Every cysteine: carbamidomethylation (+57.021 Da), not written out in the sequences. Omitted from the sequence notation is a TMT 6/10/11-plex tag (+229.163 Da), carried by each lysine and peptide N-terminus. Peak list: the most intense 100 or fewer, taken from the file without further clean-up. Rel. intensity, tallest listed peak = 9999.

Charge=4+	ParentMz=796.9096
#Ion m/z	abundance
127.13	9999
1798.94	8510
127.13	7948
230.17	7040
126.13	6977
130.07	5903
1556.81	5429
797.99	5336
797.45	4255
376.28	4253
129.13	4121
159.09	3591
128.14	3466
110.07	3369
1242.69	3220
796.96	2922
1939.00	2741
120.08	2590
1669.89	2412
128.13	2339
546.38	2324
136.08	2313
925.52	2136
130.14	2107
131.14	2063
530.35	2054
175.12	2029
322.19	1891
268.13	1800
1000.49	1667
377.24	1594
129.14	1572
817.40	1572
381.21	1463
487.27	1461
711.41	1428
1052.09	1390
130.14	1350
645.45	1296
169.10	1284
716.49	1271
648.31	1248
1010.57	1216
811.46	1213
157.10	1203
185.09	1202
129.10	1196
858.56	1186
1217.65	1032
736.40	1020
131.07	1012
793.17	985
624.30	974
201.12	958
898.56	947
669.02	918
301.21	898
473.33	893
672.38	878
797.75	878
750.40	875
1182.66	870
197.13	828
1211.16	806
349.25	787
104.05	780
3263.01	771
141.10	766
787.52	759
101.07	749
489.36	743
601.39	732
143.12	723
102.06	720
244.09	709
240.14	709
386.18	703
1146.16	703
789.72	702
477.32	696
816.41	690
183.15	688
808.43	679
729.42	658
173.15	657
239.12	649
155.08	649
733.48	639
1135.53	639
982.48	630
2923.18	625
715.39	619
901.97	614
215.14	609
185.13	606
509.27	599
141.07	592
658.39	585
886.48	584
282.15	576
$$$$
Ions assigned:
| m/z | ion |
|---|---|
| 648.31 | y5 |
| 816.41 | y7 +PA |
| 1000.49 | y9 +PS |
| 301.21 | b1 +A |
| 487.27 | b3 +AD |
| 1242.69 | b7 |
| 750.40 | b10^2 +GAE |
| 1556.81 | b11 +G |
| 1669.89 | b12 +L |
| 1798.94 | b13 +E |
| 386.18 | y3-18 |
| 982.48 | y9-18 |
| 244.09 | DGA internal |
| 282.15 | PSP internal |
| 381.21 | VPSP internal |
| 102.06 | immonium E |
| 110.07 | immonium H |
| 120.08 | immonium F |
| 159.09 | immonium W |
| 230.17 | intact tag |
| 126.13 | reporter |
| 127.13 | reporter |
| 127.13 | reporter |
| 128.13 | reporter |
| 128.14 | reporter |
| 129.13 | reporter |
| 129.14 | reporter |
| 130.14 | reporter |
| 130.14 | reporter |
| 131.14 | reporter |
Best candidate: AADKPWDGAEGLEWTVPSPAPFHTF
Estimated confidence: secure, 99%
Mods: only the fixed ones
Calculated monoisotopic mass: 3183.6071 Da
Cleavages seen: 10 of 24
Organism: Cupriavidus necator
Observed mass: 3183.609 Da

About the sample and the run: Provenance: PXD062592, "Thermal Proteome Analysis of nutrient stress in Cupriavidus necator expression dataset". The origin of the sample is Cupriavidus necator H16. Protease: trypsin. Recorded on Q Exactive. Fragments with a clear isotope pattern were recalculated as singly charged ions.